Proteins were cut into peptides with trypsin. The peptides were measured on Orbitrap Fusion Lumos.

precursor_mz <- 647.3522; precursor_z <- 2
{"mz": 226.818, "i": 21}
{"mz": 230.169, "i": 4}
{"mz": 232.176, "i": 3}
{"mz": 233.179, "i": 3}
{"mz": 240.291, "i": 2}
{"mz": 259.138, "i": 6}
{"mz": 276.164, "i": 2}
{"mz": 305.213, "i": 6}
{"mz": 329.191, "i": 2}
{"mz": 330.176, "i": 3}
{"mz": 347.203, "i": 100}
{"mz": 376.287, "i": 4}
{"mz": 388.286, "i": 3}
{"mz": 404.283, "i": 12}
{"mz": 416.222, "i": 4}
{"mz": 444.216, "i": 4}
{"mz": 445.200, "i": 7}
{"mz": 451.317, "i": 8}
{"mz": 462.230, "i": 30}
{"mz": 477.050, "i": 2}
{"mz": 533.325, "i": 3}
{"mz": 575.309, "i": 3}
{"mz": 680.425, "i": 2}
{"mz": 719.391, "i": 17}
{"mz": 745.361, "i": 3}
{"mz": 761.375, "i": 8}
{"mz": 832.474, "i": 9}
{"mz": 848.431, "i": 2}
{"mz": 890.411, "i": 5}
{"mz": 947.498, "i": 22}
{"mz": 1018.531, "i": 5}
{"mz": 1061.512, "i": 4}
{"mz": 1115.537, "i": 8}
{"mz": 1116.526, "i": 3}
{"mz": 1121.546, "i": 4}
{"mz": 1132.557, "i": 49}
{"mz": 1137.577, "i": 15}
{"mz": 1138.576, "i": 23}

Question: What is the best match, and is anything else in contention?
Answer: [TMTpro]-VEDALN[Deamidated]ATR
Reliability: very strong, 99%
Next best: none close

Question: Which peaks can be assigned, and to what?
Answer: 259.138 -> y2-NH3+ | 276.164 -> y2+ | 305.213 -> cleaved tag | 329.191 -> y3-H2O+ | 330.176 -> y3-NH3+ | 347.203 -> y3+ | 376.287 -> a1+ | 404.283 -> b1+ | 444.216 -> y4-H2O+ | 445.200 -> y4-NH3+ | 462.230 -> y4+ | 533.325 -> b2+ | 575.309 -> y5+ | 719.391 -> b4+ | 761.375 -> y7+ | 832.474 -> b5+ | 890.411 -> y8+ | 947.498 -> b6+ | 1018.531 -> b7+